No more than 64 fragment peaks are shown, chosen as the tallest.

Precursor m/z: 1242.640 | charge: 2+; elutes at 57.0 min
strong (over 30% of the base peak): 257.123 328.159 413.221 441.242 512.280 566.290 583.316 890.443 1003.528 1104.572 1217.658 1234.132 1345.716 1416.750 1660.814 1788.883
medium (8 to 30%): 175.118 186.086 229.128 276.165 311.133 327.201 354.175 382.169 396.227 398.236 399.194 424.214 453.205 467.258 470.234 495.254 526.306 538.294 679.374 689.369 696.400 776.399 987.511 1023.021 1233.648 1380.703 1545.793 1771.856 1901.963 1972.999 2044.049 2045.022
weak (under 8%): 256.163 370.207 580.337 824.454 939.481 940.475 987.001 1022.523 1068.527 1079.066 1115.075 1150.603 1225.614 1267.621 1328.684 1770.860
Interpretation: NAAAIAALQDEAQLTLNSYIHTR (prob. 0.99)
Elemental formula: C107H174N32O36; Explained intensity: 85%; Order not shown by the fragments: N1-A2
Peak labels: 175.118 (y1); 186.086 (b2); 229.128 (a3); 256.163 (int. AAI); 257.123 (b3); 276.165 (y2); 311.133 (b4-NH3); 327.201 (int. AAAI); 328.159 (b4); 413.221 (y3); 424.214 (b5-NH3); 441.242 (b5); 495.254 (b6-NH3); 512.280 (b6); 526.306 (y4); 566.290 (b7-NH3); 583.316 (b7); 679.374 (b8-NH3); 689.369 (y5); 696.400 (b8); 776.399 (y6); 824.454 (b9); 890.443 (y7); 939.481 (b10); 987.001 (y17^2); 1003.528 (y8); 1022.523 (y18^2); 1023.021 (y18^2 iso1); 1068.527 (b11); 1079.066 (y19^2); 1104.572 (y9); 1217.658 (y10); 1234.132 (parent-NH3^2); 1267.621 (b13); 1328.684 (y11-NH3); 1345.716 (y11); 1380.703 (b14); 1416.750 (y12); 1545.793 (y13); 1660.814 (y14); 1770.860 (y15-H2O); 1771.856 (y15-NH3); 1788.883 (y15); 1901.963 (y16); 1972.999 (y17); 2044.049 (y18)

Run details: Species sampled: Homo sapiens. Protease used: trypsin. Which fragmentation method? HCD.